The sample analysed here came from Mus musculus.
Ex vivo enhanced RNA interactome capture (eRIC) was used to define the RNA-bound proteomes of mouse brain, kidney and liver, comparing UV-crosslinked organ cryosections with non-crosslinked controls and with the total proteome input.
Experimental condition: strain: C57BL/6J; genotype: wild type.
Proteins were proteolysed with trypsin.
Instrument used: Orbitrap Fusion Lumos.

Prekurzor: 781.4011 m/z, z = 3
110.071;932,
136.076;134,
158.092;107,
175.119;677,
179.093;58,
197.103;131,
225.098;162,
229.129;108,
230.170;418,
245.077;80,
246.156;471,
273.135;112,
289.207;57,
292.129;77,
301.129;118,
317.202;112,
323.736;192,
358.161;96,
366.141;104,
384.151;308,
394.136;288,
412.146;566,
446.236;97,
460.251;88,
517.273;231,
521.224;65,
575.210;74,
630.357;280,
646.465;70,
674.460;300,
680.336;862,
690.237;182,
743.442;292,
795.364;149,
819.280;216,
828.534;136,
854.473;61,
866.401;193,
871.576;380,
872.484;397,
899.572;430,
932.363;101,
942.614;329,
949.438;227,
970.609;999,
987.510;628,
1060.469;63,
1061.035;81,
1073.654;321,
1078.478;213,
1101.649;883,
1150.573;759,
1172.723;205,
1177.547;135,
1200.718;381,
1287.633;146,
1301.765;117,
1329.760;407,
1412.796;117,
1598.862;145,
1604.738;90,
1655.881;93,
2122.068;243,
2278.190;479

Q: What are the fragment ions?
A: 970.609 = b_6, 1101.649 = b_7, 680.336 = y_6, 175.119 = y_1, 899.572 = b_5, 230.170 = whole tag, 1329.760 = b_9, 1200.718 = b_8, 871.576 = a_5, 942.614 = a_6, 1073.654 = a_7, 674.460 = b_2, 949.438 = y_9-CH4SO, 1078.478 = y_10-CH4SO, 1172.723 = a_8, 866.401 = y_8, 795.364 = y_7, 1598.862 = b_12-CH4SO, 828.534 = b_4, 1177.547 = y_11-CH4SO, 136.076 = imm Y, 1301.765 = a_9, 1412.796 = b_10-CH4SO, 317.202 = b_1, 158.092 = y_1-NH3, 1655.881 = b_13-CH4SO, 1604.738 = y_16-CH4SO, 460.251 = y_4, 292.129 = int(GYA), 646.465 = a_2, 289.207 = a_1

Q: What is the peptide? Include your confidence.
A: [TMT6plex]-SK[TMT6plex]PGAAMVEM[Oxidation]ADGYAVDR, 99%